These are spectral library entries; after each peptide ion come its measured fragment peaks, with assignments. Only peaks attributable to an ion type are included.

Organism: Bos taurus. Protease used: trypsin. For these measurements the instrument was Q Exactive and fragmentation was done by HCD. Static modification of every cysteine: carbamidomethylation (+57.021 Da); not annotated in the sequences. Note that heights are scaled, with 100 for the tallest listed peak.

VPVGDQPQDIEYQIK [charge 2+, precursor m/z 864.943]
m/z 147.113 I 47 [y1]; m/z 169.134 I 36 [a2]; m/z 197.129 I 56 [b2]; m/z 254.151 I 11 [int. PVG]
m/z 260.197 I 17 [y2]; m/z 292.130 I 17 [int. YQ]; m/z 296.197 I 20 [b3]; m/z 353.220 I 9 [b4]
m/z 369.176 I 26 [int. PVGD]; m/z 388.256 I 14 [y3]; m/z 400.186 I 9 [int. VGDQ]; m/z 468.245 I 24 [b5]
m/z 497.235 I 29 [int. PVGDQ]; m/z 551.322 I 27 [y4]; m/z 567.299 I 14 [y9++]; m/z 578.290 I 7 [b6-H2O]
m/z 596.304 I 41 [b6]; m/z 680.362 I 20 [y5]; m/z 793.448 I 20 [y6]; m/z 815.411 I 82 [y14++]
m/z 908.483 I 11 [y7]; m/z 936.447 I 16 [b9]; m/z 1049.529 I 13 [b10]; m/z 1133.587 I 100 [y9]
m/z 1178.572 I 22 [b11]; m/z 1244.620 I 17 [y10-NH3]; m/z 1261.646 I 12 [y10]; m/z 1376.660 I 8 [y11]
m/z 1433.701 I 44 [y12]; m/z 1469.698 I 8 [b13]; m/z 1532.767 I 24 [y13]
Confidence: confident